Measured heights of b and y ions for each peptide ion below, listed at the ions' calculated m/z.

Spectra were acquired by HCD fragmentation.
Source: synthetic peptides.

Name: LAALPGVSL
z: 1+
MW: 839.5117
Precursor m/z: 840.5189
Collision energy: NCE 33
	185.128 = 10.0 [b(2)]
	219.134 = 4.0 [y(2)]
	256.166 = 38.0 [b(3)]
	318.202 = 3.0 [y(3)]
	369.250 = 4.0 [b(4)]
	375.224 = 2.0 [y(4)]
	472.277 = 100.0 [y(5)]
	523.324 = 2.0 [b(6)]
	585.361 = 6.0 [y(6)]
	622.392 = 4.0 [b(7)]
END

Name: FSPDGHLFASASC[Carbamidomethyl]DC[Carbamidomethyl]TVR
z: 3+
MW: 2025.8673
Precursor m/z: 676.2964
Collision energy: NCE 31
	175.119 = 20.3 [y(1)]
	235.108 = 45.6 [b(2)]
	274.187 = 5.1 [y(2)]
	375.235 = 11.4 [y(3)]
	405.665 = 17.7 [y(6) 2+]
	449.181 = 13.9 [y(7) 2+]
	484.700 = 3.8 [y(8) 2+]
	535.266 = 40.5 [y(4)]
	650.293 = 54.4 [y(5)]
	754.352 = 11.4 [b(7)]
	790.851 = 16.5 [y(14) 2+]
	810.323 = 57.0 [y(6)]
	848.364 = 12.7 [y(15) 2+]
	896.891 = 93.7 [y(16) 2+]
	897.355 = 100.0 [y(7)]
	940.407 = 17.7 [y(17) 2+]
	968.392 = 32.9 [y(8)]
	972.457 = 3.8 [b(9)]
	1055.424 = 43.0 [y(9)]
	1126.462 = 43.0 [y(10)]
	1130.526 = 3.8 [b(11)]
	1273.530 = 44.3 [y(11)]
	1386.614 = 15.2 [y(12)]
END

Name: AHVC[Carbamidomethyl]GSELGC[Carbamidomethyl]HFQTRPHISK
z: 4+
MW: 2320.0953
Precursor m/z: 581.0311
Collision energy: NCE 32
	147.113 = 20.0 [y(1)]
	209.103 = 100.0 [b(2)]
	234.145 = 20.0 [y(2)]
	308.172 = 35.5 [b(3)]
	347.229 = 4.4 [y(3)]
	417.563 = 4.4 [y(10) 3+]
	468.202 = 6.7 [b(4)]
	470.907 = 4.4 [y(11) 3+]
	489.914 = 8.9 [y(12) 3+]
	525.224 = 8.9 [b(5)]
	527.609 = 20.0 [y(13) 3+]
	557.312 = 13.3 [y(9) 2+]
	612.256 = 8.9 [b(6)]
	618.641 = 6.7 [y(16) 3+]
	625.841 = 22.2 [y(10) 2+]
	658.965 = 15.6 [b(17) 3+]
	671.984 = 31.1 [y(17) 3+]
	696.660 = 6.7 [b(18) 3+]
	705.007 = 15.6 [y(18) 3+]
	705.857 = 11.1 [y(11) 2+]
	725.671 = 8.9 [b(19) 3+]
	734.367 = 64.5 [y(12) 2+]
	741.298 = 28.9 [b(7)]
	790.909 = 24.4 [y(13) 2+]
	838.489 = 4.4 [y(7)]
	854.383 = 6.7 [b(8)]
	855.431 = 11.1 [y(14) 2+]
	898.947 = 8.9 [y(15) 2+]
	911.404 = 4.4 [b(9)]
	927.457 = 37.8 [y(16) 2+]
	966.548 = 8.9 [y(8)]
	1007.473 = 11.1 [y(17) 2+]
	1113.616 = 4.4 [y(9)]
END

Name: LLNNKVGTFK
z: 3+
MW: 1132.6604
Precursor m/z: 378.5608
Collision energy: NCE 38
	147.113 = 100.0 [y(1)]
	227.175 = 27.0 [b(2)]
	294.181 = 36.0 [y(2)]
	395.229 = 9.0 [y(3)]
	452.250 = 39.0 [y(4)]
	551.319 = 42.0 [y(5)]
	679.414 = 15.0 [y(6)]
	793.457 = 8.0 [y(7)]
END

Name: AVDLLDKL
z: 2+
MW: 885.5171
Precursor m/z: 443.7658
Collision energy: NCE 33
	132.102 = 4.0 [y(1)]
	171.113 = 64.0 [b(2)]
	260.197 = 60.0 [y(2)]
	286.140 = 50.0 [b(3)]
	375.224 = 55.0 [y(3)]
	399.224 = 5.0 [b(4)]
	488.308 = 40.0 [y(4)]
	601.392 = 22.0 [y(5)]
	716.419 = 100.0 [y(6)]
	815.487 = 5.0 [y(7)]
END

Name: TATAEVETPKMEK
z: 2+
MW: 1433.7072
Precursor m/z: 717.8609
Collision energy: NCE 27
	147.113 = 10.2 [y(1)]
	173.092 = 42.8 [b(2)]
	274.140 = 26.5 [b(3)]
	276.155 = 6.1 [y(2)]
	345.177 = 10.2 [b(4)]
	407.196 = 10.2 [y(3)]
	474.219 = 24.5 [b(5)]
	481.255 = 4.1 [y(8) 2+]
	535.291 = 2.0 [y(4)]
	545.776 = 8.2 [y(9) 2+]
	573.288 = 10.2 [b(6)]
	581.295 = 16.3 [y(10) 2+]
	631.818 = 100.0 [y(11) 2+]
	667.337 = 10.2 [y(12) 2+]
	702.330 = 8.2 [b(7)]
	733.391 = 42.8 [y(6)]
	803.378 = 6.1 [b(8)]
	862.434 = 77.5 [y(7)]
	961.502 = 79.6 [y(8)]
	1028.526 = 2.0 [b(10)]
	1090.545 = 59.2 [y(9)]
	1159.566 = 8.2 [b(11)]
	1161.582 = 36.7 [y(10)]
	1262.630 = 26.5 [y(11)]
	1288.609 = 10.2 [b(12)]
END

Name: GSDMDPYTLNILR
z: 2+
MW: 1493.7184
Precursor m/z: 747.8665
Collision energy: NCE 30
	145.061 = 1.0 [b(2)]
	175.119 = 4.0 [y(1)]
	260.088 = 19.0 [b(3)]
	288.203 = 3.0 [y(2)]
	391.128 = 2.0 [b(4)]
	401.287 = 2.0 [y(3)]
	495.293 = 12.0 [y(8) 2+]
	506.155 = 6.0 [b(5)]
	515.330 = 7.0 [y(4)]
	552.806 = 1.0 [y(9) 2+]
	628.414 = 8.0 [y(5)]
	729.462 = 15.0 [y(6)]
	766.271 = 1.0 [b(7)]
	892.525 = 10.0 [y(7)]
	989.578 = 100.0 [y(8)]
	1104.605 = 19.0 [y(9)]
	1235.645 = 3.0 [y(10)]
	1350.672 = 1.0 [y(11)]
END

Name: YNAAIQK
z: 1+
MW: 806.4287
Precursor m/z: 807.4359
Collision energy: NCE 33
	147.113 = 8.0 [y(1)]
	275.171 = 33.0 [y(2)]
	278.114 = 43.0 [b(2)]
	349.151 = 100.0 [b(3)]
	388.255 = 34.0 [y(3)]
	420.188 = 72.0 [b(4)]
	459.293 = 14.0 [y(4)]
	530.330 = 17.0 [y(5)]
	533.272 = 13.0 [b(5)]
	661.330 = 5.0 [b(6)]
END

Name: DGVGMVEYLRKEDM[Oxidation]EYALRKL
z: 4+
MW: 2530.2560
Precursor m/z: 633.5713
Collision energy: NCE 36
	132.102 = 10.0 [y(1)]
	173.056 = 28.8 [b(2)]
	260.197 = 7.5 [y(2)]
	272.124 = 20.0 [b(3)]
	329.146 = 5.0 [b(4)]
	382.245 = 5.0 [y(6) 2+]
	416.298 = 3.8 [y(3)]
	520.284 = 2.5 [y(8) 2+]
	529.382 = 12.5 [y(4)]
	577.797 = 3.8 [y(9) 2+]
	600.419 = 26.2 [y(5)]
	615.329 = 7.5 [y(14) 3+]
	624.824 = 2.5 [b(11) 2+]
	658.344 = 15.0 [y(15) 3+]
	691.366 = 33.7 [y(16) 3+]
	706.366 = 3.8 [y(11) 2+]
	735.047 = 13.7 [y(17) 3+]
	754.054 = 100.0 [y(18) 3+]
	763.482 = 22.5 [y(6)]
	784.417 = 7.5 [y(12) 2+]
	787.076 = 5.0 [y(19) 3+]
	840.959 = 10.0 [y(13) 2+]
	892.525 = 10.0 [y(7)]
	922.490 = 26.2 [y(14) 2+]
	987.012 = 31.2 [y(15) 2+]
	1036.546 = 17.5 [y(16) 2+]
	1039.560 = 8.8 [y(8)]
END

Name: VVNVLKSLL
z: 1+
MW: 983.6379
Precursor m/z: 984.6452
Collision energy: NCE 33
	199.144 = 9.0 [b(2)]
	313.187 = 100.0 [b(3)]
	412.255 = 57.0 [b(4)]
	460.313 = 23.0 [y(4)]
	525.340 = 14.0 [b(5)]
	573.397 = 9.0 [y(5)]
	653.434 = 2.0 [b(6)]
	740.466 = 24.0 [b(7)]
	786.508 = 2.0 [y(7)]
	853.551 = 5.0 [b(8)]
END

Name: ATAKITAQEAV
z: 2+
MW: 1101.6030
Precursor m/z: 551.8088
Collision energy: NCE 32
	118.086 = 100.0 [y(1)]
	173.092 = 42.0 [b(2)]
	189.123 = 78.0 [y(2)]
	329.200 = 10.0 [b(7) 2+]
	372.224 = 19.0 [b(4)]
	393.229 = 26.0 [b(8) 2+]
	457.751 = 12.0 [b(9) 2+]
	485.308 = 37.0 [b(5)]
	586.356 = 35.0 [b(6)]
	657.393 = 99.0 [b(7)]
	785.452 = 97.0 [b(8)]
	914.494 = 53.0 [b(9)]
	930.525 = 13.0 [y(9)]
	985.531 = 14.0 [b(10)]
END

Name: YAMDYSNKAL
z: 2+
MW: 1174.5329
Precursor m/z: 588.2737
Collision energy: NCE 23
	132.102 = 18.0 [y(1)]
	203.139 = 13.0 [y(2)]
	235.108 = 87.0 [b(2)]
	331.234 = 6.0 [y(3)]
	366.148 = 10.0 [b(3)]
	445.277 = 6.0 [y(4)]
	471.223 = 29.0 [y(8) 2+]
	481.175 = 19.0 [b(4)]
	487.208 = 9.0 [b(8) 2+]
	506.742 = 2.0 [y(9) 2+]
	522.726 = 26.0 [b(9) 2+]
	532.309 = 24.0 [y(5)]
	644.238 = 8.0 [b(5)]
	695.372 = 35.0 [y(6)]
	731.271 = 2.0 [b(6)]
	810.399 = 59.0 [y(7)]
	845.313 = 4.0 [b(7)]
	941.440 = 100.0 [y(8)]
	973.408 = 14.0 [b(8)]
	1012.477 = 27.0 [y(9)]
	1044.446 = 30.0 [b(9)]
END

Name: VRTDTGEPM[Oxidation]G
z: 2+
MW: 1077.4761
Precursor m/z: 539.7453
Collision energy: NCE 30
	223.075 = 8.0 [y(2)]
	256.177 = 2.0 [b(2)]
	320.127 = 78.0 [y(3)]
	380.185 = 4.0 [b(7) 2+]
	428.712 = 10.0 [b(8) 2+]
	472.251 = 4.0 [b(4)]
	502.229 = 2.0 [b(9) 2+]
	573.299 = 5.0 [b(5)]
	630.321 = 6.0 [b(6)]
	759.363 = 100.0 [b(7)]
	856.416 = 1.0 [b(8)]
END

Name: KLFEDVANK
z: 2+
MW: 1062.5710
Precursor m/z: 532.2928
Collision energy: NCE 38
	147.113 = 51.9 [y(1)]
	242.186 = 22.2 [b(2)]
	261.156 = 100.0 [y(2)]
	332.193 = 77.8 [y(3)]
	389.255 = 7.4 [b(3)]
	431.261 = 40.7 [y(4)]
	518.297 = 7.4 [b(4)]
	546.288 = 25.9 [y(5)]
	633.324 = 29.6 [b(5)]
	675.331 = 29.6 [y(6)]
	732.393 = 14.8 [b(6)]
	803.430 = 11.1 [b(7)]
	822.399 = 66.7 [y(7)]
	917.473 = 7.4 [b(8)]
	935.483 = 29.6 [y(8)]
END